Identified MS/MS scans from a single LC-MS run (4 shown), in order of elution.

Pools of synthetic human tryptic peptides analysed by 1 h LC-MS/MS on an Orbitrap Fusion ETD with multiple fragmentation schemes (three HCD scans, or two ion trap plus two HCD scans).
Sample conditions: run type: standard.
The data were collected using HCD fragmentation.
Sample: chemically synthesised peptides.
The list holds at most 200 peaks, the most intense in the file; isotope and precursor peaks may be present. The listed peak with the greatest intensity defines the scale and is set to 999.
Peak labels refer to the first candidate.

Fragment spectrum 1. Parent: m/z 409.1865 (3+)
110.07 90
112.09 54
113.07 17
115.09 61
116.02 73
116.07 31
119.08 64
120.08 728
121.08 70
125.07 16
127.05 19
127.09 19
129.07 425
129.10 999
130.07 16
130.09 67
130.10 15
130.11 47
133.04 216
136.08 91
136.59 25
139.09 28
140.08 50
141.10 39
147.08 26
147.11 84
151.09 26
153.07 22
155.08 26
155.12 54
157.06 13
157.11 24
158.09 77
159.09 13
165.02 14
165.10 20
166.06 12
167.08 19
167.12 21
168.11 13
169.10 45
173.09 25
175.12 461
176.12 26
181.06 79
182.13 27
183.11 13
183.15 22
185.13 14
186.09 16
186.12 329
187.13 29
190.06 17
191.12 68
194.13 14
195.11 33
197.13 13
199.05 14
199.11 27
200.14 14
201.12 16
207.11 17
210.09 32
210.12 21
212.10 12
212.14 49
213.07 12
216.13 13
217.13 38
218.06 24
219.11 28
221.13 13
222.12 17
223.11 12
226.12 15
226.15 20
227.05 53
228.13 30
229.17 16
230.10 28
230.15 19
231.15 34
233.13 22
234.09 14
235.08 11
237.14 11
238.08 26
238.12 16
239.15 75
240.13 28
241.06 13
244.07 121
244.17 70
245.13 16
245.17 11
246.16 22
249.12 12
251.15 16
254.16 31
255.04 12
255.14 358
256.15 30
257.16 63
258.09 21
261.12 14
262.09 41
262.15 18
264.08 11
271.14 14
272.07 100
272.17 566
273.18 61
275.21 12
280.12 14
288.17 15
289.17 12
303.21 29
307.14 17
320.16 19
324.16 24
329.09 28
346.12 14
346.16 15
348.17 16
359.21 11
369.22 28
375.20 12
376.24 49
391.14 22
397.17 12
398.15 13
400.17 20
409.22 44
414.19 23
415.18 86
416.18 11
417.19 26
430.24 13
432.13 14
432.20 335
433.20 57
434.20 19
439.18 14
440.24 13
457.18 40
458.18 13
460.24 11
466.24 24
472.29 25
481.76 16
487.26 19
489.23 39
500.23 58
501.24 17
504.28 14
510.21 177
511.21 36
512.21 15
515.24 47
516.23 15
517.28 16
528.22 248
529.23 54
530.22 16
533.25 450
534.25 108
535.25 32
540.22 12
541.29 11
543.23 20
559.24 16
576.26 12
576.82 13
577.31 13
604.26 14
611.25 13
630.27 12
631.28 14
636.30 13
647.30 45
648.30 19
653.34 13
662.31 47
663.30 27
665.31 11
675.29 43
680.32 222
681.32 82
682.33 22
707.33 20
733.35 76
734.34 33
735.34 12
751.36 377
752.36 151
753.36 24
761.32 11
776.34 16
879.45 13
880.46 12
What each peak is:
- y1+, 175.12
- y2+, 272.17
- y2++, 136.59
- y3+, 432.20
- y4+, 533.25
- y5+, 680.32
- y6+, 751.36
- y7+, 879.45
- y1-H2O+, 157.11
- y1-NH3+, 158.09
- y2-H2O+, 254.16
- y2-NH3+, 255.14
- y3-H2O+, 414.19
- y3-NH3+, 415.18
- y4-H2O+, 515.24
- y5-H2O+, 662.31
- y6-H2O+, 733.35
- b2-H2O+, 272.07
- b3-H2O+, 329.09
- b4-H2O+, 457.18
- b5-H2O+, 528.22
- b6-H2O+, 675.29
- b7-H2O+, 776.34
- a2+, 262.09
- internal-GK, 186.12
- internal-C[+57.0215]G-CO, 190.06
- internal-AF-CO, 191.12
- internal-KA, 200.14
- internal-C[+57.0215]G, 218.06
- internal-AF, 219.11
- internal-FT-CO, 221.13
- internal-C[+57.0215]P-CO, 230.10
- internal-FT, 249.12
- internal-GKA, 257.16
- internal-C[+57.0215]P, 258.09
- internal-AFT, 320.16
- internal-C[+57.0215]GK, 346.16
- internal-C[+57.0215]GKA, 417.19
- imm(R-NH3), 112.09
- imm(F), 120.08
- imm(C(cam)), 133.04
- imm(F) 13C, 121.08
- y1+ 13C, 176.12
- internal-GK 13C, 187.13
- y2-NH3+ 13C, 256.15
- y2+ 13C, 273.18
- y3-NH3+ 13C, 416.18
- y3+ 13C, 433.20
- b4-H2O+ 13C, 458.18
- b5-H2O+ 13C, 529.23
- y4+ 13C, 534.25
- y5+ 13C, 681.32
- y5+ 13C2, 682.33
- y6+ 13C, 752.36
- y6+ 13C2, 753.36
Interpretation: EC[+57.0215]GKAFTC[+57.0215]PR - 0.99
Molecular formula: C50H80N16O16S2
Calculated monoisotopic mass: 1224.5380 Da
Cleavages seen: 7 of 9

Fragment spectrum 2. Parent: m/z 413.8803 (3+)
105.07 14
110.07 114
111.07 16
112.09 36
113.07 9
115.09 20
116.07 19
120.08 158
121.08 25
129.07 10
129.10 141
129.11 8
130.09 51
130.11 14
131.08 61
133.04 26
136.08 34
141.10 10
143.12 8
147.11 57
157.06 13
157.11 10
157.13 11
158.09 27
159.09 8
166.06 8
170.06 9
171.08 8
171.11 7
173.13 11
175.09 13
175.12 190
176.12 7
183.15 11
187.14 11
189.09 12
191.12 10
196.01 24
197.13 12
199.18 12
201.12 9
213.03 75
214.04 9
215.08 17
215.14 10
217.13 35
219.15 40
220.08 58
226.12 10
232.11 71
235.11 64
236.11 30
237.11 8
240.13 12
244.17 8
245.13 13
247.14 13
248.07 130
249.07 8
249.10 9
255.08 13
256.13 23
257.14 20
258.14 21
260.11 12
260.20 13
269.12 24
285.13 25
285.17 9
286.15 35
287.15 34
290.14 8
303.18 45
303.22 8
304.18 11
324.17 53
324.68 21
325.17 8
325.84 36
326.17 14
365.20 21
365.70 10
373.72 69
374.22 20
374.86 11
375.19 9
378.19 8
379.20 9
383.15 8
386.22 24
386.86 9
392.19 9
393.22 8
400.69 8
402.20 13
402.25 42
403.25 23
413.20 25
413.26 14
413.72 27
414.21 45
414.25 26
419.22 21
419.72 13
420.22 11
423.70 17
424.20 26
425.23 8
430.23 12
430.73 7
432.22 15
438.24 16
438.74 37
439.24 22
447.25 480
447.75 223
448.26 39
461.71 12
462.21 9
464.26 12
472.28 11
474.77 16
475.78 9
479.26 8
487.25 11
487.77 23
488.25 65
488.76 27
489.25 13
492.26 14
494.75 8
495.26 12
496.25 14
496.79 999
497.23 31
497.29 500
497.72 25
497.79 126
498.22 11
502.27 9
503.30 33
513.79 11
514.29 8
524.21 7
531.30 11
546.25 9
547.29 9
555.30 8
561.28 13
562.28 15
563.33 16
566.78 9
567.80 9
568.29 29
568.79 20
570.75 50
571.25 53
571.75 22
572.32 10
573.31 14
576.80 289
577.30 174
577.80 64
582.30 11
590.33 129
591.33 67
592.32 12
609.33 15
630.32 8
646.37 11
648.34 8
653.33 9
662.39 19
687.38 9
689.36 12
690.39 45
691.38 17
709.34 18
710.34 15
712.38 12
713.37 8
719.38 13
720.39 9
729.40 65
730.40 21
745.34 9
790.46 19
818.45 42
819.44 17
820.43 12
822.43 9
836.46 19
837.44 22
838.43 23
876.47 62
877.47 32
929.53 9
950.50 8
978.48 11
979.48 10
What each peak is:
- y1+, 175.12
- y2+, 303.18
- y3+, 402.25
- y4+, 503.30
- y5+, 590.33
- y6++, 373.72
- y7++, 447.25
- y8++, 496.79
- y9++, 576.80
- b2+, 248.07
- y1-H2O+, 157.11
- y1-NH3+, 158.09
- y2-H2O+, 285.17
- y2-NH3+, 286.15
- y5-H2O+, 572.32
- y6-NH3+, 729.40
- y6-NH3++, 365.20
- y7-NH3+, 876.47
- y7-H2O++, 438.24
- y7-NH3++, 438.74
- y9-H2O++, 567.80
- y9-NH3++, 568.29
- a2+, 220.08
- internal-ST-H2O, 171.08
- internal-TV-CO, 173.13
- internal-ST, 189.09
- internal-TV, 201.12
- internal-VF-CO, 219.15
- internal-C[+57.0215]V-CO, 232.11
- internal-VF, 247.14
- internal-C[+57.0215]V, 260.11
- internal-FR, 304.18
- internal-FRST, 492.26
- imm(R-NH3), 112.09
- imm(F), 120.08
- imm(R), 129.11
- imm(C(cam)), 133.04
- imm(F) 13C, 121.08
- y1+ 13C, 176.12
- b2+ 13C, 249.07
- y6-NH3++ 13C, 365.70
- y6++ 13C, 374.22
- y3+ 13C, 403.25
- y7-NH3++ 13C, 439.24
- y7++ 13C, 447.75
- y7++ 13C2, 448.26
- y8++ 13C, 497.29
- y8++ 13C2, 497.79
- y9-NH3++ 13C, 568.79
- y9++ 13C, 577.30
- y9++ 13C2, 577.80
- y5+ 13C, 591.33
- y5+ 13C2, 592.32
- y6-NH3+ 13C, 730.40
- y7-NH3+ 13C, 877.47
Interpretation: SC[+57.0215]VFRSTVQR - 0.99
Molecular formula: C51H86N18O16S
Calculated monoisotopic mass: 1238.6190 Da
Cleavages seen: 9 of 9

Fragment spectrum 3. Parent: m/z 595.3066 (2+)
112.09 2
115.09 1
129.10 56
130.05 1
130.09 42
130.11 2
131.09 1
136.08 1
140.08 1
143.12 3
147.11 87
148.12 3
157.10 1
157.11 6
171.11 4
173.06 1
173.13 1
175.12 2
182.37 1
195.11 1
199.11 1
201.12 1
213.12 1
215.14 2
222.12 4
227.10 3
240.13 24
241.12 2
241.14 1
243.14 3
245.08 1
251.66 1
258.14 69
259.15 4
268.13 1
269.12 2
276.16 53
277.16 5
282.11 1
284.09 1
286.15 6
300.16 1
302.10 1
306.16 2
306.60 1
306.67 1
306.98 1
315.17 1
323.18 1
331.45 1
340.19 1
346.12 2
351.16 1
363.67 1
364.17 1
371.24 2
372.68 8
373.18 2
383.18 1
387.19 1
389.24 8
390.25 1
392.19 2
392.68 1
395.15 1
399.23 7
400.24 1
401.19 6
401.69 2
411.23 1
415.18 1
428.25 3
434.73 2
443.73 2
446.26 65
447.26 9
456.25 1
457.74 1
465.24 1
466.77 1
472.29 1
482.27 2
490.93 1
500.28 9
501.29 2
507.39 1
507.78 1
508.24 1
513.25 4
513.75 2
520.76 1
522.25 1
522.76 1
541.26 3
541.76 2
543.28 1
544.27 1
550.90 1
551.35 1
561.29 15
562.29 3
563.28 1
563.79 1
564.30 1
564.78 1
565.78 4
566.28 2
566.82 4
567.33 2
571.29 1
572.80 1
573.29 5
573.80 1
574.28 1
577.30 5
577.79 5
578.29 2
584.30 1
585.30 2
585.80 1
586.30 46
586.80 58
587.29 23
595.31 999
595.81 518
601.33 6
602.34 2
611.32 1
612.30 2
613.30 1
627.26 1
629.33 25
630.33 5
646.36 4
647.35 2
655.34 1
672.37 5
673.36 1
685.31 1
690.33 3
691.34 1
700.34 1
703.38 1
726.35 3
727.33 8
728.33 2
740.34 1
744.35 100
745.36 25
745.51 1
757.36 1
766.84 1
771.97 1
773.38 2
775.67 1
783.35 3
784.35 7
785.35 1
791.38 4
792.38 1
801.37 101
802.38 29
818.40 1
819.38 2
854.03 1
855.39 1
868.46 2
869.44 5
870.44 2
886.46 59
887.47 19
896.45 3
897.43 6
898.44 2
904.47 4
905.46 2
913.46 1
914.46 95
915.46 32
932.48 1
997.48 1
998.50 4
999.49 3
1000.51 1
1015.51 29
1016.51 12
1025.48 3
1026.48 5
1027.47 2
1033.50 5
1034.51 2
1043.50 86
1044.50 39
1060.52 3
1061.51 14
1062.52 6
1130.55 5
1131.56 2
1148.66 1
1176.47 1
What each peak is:
- y1+, 147.11
- y2+, 276.16
- y3+, 389.24
- y4+, 446.26
- y5+, 561.29
- y6+, 690.33
- y7+, 791.38
- y8+, 904.47
- y9+, 1033.50
- b2+, 286.15
- b3+, 399.23
- b4+, 500.28
- b5+, 629.33
- b5++, 315.17
- b6+, 744.35
- b6++, 372.68
- b7+, 801.37
- b7++, 401.19
- b8+, 914.46
- b8++, 457.74
- b9+, 1043.50
- b9++, 522.25
- y1-H2O+, 129.10
- y1-NH3+, 130.09
- y2-H2O+, 258.14
- y4-H2O+, 428.25
- y5-H2O+, 543.28
- y5-NH3+, 544.27
- y7-H2O++, 387.19
- y8-H2O++, 443.73
- b2-NH3+, 269.12
- b4-H2O+, 482.27
- b5-H2O+, 611.32
- b5-NH3+, 612.30
- b5-H2O++, 306.16
- b6-H2O+, 726.35
- b6-NH3+, 727.33
- b6-H2O++, 363.67
- b7-NH3+, 784.35
- b7-H2O++, 392.19
- b8-H2O+, 896.45
- b8-NH3+, 897.43
- b9-H2O+, 1025.48
- b9-NH3+, 1026.48
- b9-H2O++, 513.25
- a3+, 371.24
- a4+, 472.29
- a5+, 601.33
- a7+, 773.38
- a8+, 886.46
- a9+, 1015.51
- precursor-H2O++, 586.30
- precursor-NH3++, 586.80
- precursor++, 595.31
- internal-GL-CO, 143.12
- internal-GL, 171.11
- internal-DG, 173.06
- internal-LT, 215.14
- internal-EL, 243.14
- internal-ED, 245.08
- internal-EDG-H2O, 284.09
- internal-GLE, 300.16
- internal-EDG, 302.10
- internal-TED, 346.12
- internal-EDGL, 415.18
- imm(R-NH3), 112.09
- y1-H2O+ 13C, 130.11
- y1-NH3+ 13C, 131.09
- y1+ 13C, 148.12
- y2-H2O+ 13C, 259.15
- y2+ 13C, 277.16
- b6-H2O++ 13C, 364.17
- b6++ 13C, 373.18
- y3+ 13C, 390.25
- b3+ 13C, 400.24
- b7++ 13C, 401.69
- y4+ 13C, 447.26
- b4+ 13C, 501.29
- b9-H2O++ 13C, 513.75
- y5+ 13C, 562.29
- precursor-NH3++ 13C, 587.29
- precursor++ 13C, 595.81
- a5+ 13C, 602.34
- b5+ 13C, 630.33
- y6+ 13C, 691.34
- b6-NH3+ 13C, 728.33
- b6+ 13C, 745.36
- b7-NH3+ 13C, 785.35
- y7+ 13C, 792.38
- b7+ 13C, 802.38
- a8+ 13C, 887.47
- b8-NH3+ 13C, 898.44
- b8+ 13C, 915.46
- a9+ 13C, 1016.51
- y9+ 13C, 1034.51
- b9+ 13C, 1044.50
Interpretation: RELTEDGLEK - 0.99
Molecular formula: C49H84N14O20
Calculated monoisotopic mass: 1188.5986 Da
Cleavages seen: 9 of 9

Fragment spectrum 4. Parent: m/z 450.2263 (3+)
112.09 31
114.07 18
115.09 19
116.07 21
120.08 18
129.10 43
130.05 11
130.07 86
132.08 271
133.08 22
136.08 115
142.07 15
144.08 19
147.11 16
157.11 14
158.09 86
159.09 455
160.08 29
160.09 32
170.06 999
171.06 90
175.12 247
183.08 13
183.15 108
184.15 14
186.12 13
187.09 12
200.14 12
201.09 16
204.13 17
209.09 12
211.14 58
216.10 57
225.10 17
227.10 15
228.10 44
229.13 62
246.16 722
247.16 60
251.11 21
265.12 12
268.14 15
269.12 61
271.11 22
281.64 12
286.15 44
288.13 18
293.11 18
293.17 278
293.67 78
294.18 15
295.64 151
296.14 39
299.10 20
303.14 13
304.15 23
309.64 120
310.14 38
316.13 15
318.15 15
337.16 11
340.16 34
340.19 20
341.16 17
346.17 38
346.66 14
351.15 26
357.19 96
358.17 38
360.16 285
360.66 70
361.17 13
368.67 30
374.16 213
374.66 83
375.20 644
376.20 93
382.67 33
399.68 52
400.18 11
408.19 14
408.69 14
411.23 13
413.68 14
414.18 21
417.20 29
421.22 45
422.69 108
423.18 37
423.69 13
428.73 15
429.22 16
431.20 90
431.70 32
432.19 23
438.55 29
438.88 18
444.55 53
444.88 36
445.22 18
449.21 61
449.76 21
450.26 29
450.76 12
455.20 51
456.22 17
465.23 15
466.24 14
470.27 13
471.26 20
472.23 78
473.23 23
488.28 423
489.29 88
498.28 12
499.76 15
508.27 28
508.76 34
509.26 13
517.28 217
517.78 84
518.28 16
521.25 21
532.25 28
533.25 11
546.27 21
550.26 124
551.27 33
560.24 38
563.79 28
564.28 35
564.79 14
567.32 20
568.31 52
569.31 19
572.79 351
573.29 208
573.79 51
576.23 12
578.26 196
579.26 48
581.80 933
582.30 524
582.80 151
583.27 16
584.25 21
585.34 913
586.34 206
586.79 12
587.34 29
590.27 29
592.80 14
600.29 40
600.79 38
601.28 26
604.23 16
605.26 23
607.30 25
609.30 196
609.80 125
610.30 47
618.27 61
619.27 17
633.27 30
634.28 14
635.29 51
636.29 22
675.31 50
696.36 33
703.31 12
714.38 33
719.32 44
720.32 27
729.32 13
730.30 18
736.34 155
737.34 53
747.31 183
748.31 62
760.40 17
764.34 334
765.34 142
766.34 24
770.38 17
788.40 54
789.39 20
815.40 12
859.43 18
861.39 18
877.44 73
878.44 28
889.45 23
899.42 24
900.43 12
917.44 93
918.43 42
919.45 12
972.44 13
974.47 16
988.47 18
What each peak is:
- y1+, 175.12
- y2+, 246.16
- y3+, 375.20
- y4+, 488.28
- y5+, 585.34
- y5++, 293.17
- y6+, 714.38
- y7+, 877.44
- y8++, 517.28
- y9++, 581.80
- b2+, 316.13
- b3+, 472.23
- b4+, 635.29
- b4++, 318.15
- b5+, 764.34
- b5++, 382.67
- b6+, 861.39
- b6++, 431.20
- b7+, 974.47
- y1-H2O+, 157.11
- y1-NH3+, 158.09
- y2-NH3+, 229.13
- y3-H2O+, 357.19
- y3-NH3+, 358.17
- y4-H2O+, 470.27
- y4-NH3+, 471.26
- y5-H2O+, 567.32
- y5-NH3+, 568.31
- y7-H2O+, 859.43
- y8-H2O++, 508.27
- y8-NH3++, 508.76
- y9-H2O++, 572.79
- b3-NH3+, 455.20
- b3-NH3++, 228.10
- b4-NH3+, 618.27
- b4-NH3++, 309.64
- b5-NH3+, 747.31
- b5-NH3++, 374.16
- b6-NH3++, 422.69
- a2+, 288.13
- a4+, 607.30
- a5+, 736.34
- precursor-NH3+++, 444.55
- internal-EA-H2O, 183.08
- internal-PL-CO, 183.15
- internal-EA, 201.09
- internal-EP-H2O, 209.09
- internal-PL, 211.14
- internal-EP, 227.10
- internal-YE-CO, 265.12
- internal-ER-H2O, 268.14
- internal-ER, 286.15
- internal-YE, 293.11
- internal-PLEA, 411.23
- internal-ERY, 449.21
- internal-RYEP, 546.27
- internal-ERYE, 578.26
- imm(R-NH3), 112.09
- imm(Y), 136.08
- imm(W), 159.09
- imm(W) 13C, 160.09
- internal-PL-CO 13C, 184.15
- y2+ 13C, 247.16
- y5++ 13C, 293.67
- y5++ 13C2, 294.18
- b4-NH3++ 13C, 310.14
- b5-NH3++ 13C, 374.66
- y3+ 13C, 376.20
- b6++ 13C, 431.70
- precursor-NH3+++ 13C, 444.88
- precursor-NH3+++ 13C2, 445.22
- y4+ 13C, 489.29
- y8-NH3++ 13C, 509.26
- y8++ 13C, 517.78
- y8++ 13C2, 518.28
- y5-NH3+ 13C, 569.31
- y9-H2O++ 13C, 573.29
- y9-H2O++ 13C2, 573.79
- internal-ERYE 13C, 579.26
- y9++ 13C, 582.30
- y9++ 13C2, 582.80
- y5+ 13C, 586.34
- y5+ 13C2, 587.34
- b4-NH3+ 13C, 619.27
- b4+ 13C, 636.29
- a5+ 13C, 737.34
- b5-NH3+ 13C, 748.31
- b5+ 13C, 765.34
- b5+ 13C2, 766.34
- y7+ 13C, 878.44
Interpretation: WERYEPLEAR - 0.99
Molecular formula: C61H89N17O18
Calculated monoisotopic mass: 1347.6571 Da
Cleavages seen: 9 of 9